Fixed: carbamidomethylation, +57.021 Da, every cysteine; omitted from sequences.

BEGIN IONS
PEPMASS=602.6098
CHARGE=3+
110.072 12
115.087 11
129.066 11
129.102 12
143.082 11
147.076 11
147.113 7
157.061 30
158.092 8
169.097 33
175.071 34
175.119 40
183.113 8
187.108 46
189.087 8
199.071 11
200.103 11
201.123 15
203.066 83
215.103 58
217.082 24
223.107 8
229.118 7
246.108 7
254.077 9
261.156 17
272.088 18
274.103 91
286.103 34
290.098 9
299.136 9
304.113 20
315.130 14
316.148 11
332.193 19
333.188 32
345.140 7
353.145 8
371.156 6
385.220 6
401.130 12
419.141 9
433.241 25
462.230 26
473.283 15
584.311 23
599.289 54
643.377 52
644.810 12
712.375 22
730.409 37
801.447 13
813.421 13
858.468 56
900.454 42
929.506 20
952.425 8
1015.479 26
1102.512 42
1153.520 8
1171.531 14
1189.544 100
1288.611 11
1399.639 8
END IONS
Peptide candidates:
1) VDSSEVSSN(+0.98)STLHEGTR (0.99)
PTMs: deamidation on N9; Error: +0.0 ppm; Matched intensity: 46%; Cleavages seen: 12 of 16; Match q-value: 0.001; Species: Spodoptera frugiperda; Measured neutral mass: 1804.808 Da
Fragment ions:
  175.119 y1
  333.188 y3
  462.230 y4
  599.289 y5
  712.375 y6
  813.421 y7
  900.454 y8
  1015.479 y9
  1102.512 y10
  1189.544 y11
  1288.611 y12
  644.810 y12^2
  215.103 b2
  158.092 y1-17
  223.107 y4-17^2
  1171.531 y11-18
  1399.639 y13-18
  371.156 b4-18
  187.108 a2
  272.088 int. DSS-18
  286.103 int. SSE-18
  290.098 int. DSS
  304.113 int. SSE
  316.148 int. SEV
  419.141 int. DSSE
  110.072 H immonium

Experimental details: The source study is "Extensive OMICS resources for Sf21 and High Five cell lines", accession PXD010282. The study's record names Spodoptera frugiperda and Trichoplusia ni. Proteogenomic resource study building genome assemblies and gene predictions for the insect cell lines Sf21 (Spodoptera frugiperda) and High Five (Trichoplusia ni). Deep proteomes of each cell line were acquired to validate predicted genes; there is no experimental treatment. Sample details: strain: Sf21; material: cells; extract: tryptic peptides, high pH reversed-phase prefractionated; method: MaxQuant Andromeda peak list, HCD FTMS. The digestion used trypsin. The peak lists were processed by MaxQuant, which moves fragments of known charge to their 1+ m/z.